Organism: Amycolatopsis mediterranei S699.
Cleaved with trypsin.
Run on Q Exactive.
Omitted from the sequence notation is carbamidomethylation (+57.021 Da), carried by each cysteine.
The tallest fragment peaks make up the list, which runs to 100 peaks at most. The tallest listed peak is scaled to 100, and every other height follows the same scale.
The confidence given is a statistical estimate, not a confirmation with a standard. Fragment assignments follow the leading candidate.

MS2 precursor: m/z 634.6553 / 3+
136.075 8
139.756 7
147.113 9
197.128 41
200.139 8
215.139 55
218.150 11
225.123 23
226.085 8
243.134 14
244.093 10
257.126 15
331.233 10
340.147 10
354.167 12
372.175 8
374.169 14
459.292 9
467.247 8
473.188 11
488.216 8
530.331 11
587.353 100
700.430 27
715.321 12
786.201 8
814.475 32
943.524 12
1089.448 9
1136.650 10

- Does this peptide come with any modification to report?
  No, none to report.

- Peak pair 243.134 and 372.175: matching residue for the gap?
  A difference of 129.041 is observed; it matches glutamate (E), residue mass 129.043.

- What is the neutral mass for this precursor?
  (m/z − 1.00728) × 3 = 1900.944 Da.

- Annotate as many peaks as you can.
  147.113 y1 | 200.139 y2-H2O | 215.139 a2 | 218.150 y2 | 225.123 b2-H2O | 243.134 b2 | 244.093 int. EN | 257.126 int. GAQ | 331.233 y3 | 354.167 b3-H2O | 372.175 b3 | 374.169 int. PFE | 459.292 y4 | 467.247 b4-H2O | 473.188 int. ELDD | 488.216 int. PFEN | 530.331 y5 | 587.353 y6 | 700.430 y7 | 715.321 b6 | 814.475 y8 | 943.524 y9

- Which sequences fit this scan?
  EIELDDPFENLGAQLAK
Certainty: 99%